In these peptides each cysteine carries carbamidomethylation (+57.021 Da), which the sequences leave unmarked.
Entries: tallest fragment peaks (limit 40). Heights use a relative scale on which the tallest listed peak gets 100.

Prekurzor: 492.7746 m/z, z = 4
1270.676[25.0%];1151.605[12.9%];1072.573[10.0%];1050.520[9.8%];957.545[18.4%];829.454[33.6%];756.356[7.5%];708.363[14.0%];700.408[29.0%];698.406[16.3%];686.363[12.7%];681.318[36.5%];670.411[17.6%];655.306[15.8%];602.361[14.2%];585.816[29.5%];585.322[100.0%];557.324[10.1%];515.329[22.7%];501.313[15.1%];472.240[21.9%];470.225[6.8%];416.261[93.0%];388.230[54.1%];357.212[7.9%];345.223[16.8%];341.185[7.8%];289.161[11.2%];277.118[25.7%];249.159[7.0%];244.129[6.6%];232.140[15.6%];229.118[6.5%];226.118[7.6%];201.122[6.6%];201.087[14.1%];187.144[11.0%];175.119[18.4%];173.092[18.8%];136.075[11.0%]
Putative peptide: IDKDIITPDKENAVALGR
Reliability: 0.50
Alternative assignments: LDKDIITPDKENAVALGR (prob. 0.50)
Precursor neutral mass: 1967.069 Da
Fragment ions for the first candidate:
  175.119 y1
  201.122 a2
  229.118 b2
  232.140 y2
  244.129 int. DK
  345.223 y3
  357.212 b3
  416.261 y4
  470.225 int. PDKE
  472.240 b4
  515.329 y5
  557.324 a5
  585.322 b5
  655.306 int. PDKENA
  670.411 a6
  698.406 b6
  700.408 y7
  829.454 y8
  957.545 y9
  1072.573 y10
  1151.605 y11-H2O
  1270.676 y12

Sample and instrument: Taxonomy: Flavobacterium johnsoniae. Cells cross-linked with DSSO, lysed in DDM, anti-GFP agarose pull-down, short SDS-PAGE stacking, in-gel trypsin digest; nanoLC C18 50 cm, Q Exactive Plus, data-dependent top-10 HCD, label-free quantification. Sample details: strain: CJ1827 (streptomycin-resistant derivative of ATCC 17061); material: cell lysate; medium: Casitone Yeast Extract (CYE); extract: anti-GFP co-immunoprecipitation after DSSO cross-linking. enzyme=trypsin. The instrument in this experiment was Q Exactive Plus. Fragments with a clear isotope pattern were recalculated as singly charged ions.